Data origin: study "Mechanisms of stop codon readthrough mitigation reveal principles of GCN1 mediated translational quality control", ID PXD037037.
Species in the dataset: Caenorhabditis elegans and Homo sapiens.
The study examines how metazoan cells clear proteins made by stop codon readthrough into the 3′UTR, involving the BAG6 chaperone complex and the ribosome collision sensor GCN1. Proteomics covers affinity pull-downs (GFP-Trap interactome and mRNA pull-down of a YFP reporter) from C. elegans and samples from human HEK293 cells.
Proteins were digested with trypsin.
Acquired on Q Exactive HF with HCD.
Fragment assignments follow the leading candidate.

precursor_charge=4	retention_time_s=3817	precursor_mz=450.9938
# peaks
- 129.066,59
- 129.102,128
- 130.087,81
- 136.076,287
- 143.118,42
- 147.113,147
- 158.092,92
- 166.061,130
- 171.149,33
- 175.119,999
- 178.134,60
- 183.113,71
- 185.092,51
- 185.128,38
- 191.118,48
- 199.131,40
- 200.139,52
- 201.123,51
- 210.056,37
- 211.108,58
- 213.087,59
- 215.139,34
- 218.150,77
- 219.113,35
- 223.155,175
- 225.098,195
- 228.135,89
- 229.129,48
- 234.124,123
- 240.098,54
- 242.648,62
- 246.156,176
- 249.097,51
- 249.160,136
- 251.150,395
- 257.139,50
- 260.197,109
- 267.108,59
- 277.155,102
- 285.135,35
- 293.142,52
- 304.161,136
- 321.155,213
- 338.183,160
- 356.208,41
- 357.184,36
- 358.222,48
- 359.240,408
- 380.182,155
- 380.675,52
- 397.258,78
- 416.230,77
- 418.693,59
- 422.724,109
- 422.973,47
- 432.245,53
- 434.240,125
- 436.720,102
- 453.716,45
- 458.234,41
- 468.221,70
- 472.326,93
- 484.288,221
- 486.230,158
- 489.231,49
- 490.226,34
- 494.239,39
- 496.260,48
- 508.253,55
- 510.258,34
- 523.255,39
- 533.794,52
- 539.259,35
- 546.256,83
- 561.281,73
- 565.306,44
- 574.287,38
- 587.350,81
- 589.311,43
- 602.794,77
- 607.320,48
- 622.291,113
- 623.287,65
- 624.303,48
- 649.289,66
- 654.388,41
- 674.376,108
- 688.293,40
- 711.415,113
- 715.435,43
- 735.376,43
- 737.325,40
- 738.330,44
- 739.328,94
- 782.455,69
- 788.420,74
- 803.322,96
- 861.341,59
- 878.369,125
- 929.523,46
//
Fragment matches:
- 147.113: y1 +K
- 260.197: y2 +L
- 397.258: y3 +H
- 199.131: y3²⁺
- 484.288: y4 +S
- 242.648: y4²⁺
- 654.388: y6 +GL
- 711.415: y7 +G
- 356.208: y7²⁺
- 782.455: y8 +A
- 929.523: y9 +F
- 533.794: y10²⁺ +H
- 422.724: y15⁴⁺
- 251.150: b2 +LH
- 508.253: b4 +EQ
- 607.320: b5 +V
- 304.161: b5²⁺
- 735.376: b6 +Q
- 436.720: b7²⁺ +H
- 510.258: b8²⁺ +F
- 574.287: b10²⁺ +AG
- 602.794: b11²⁺ +G
- 129.102: y1-H2O
- 130.087: y1-NH3
- 589.311: b5-H2O
- 223.155: a2
- 228.135: internal GGL
- 338.183: internal LSH
- 494.239: internal HEQV
- 422.973: y15⁴⁺ iso1
Best candidate: LHEQVQHFAGGLSHLK, probability 99%
Theoretical neutral mass: 1799.9431 Da
Intensity explained: 30%
Backbone bonds with an ion: 14 of 15
Protein: Probable dynactin subunit 2 (dnc-2, Q09248)
Location: 270-285
Measured neutral mass: 1799.946 Da
Probably mixed in: ERAEYNDLLAR (3+), giving y1 175.119, y2 246.156, y3 359.240, y4 472.326, b4 486.230, y5 587.350, b5 649.289, b7 878.369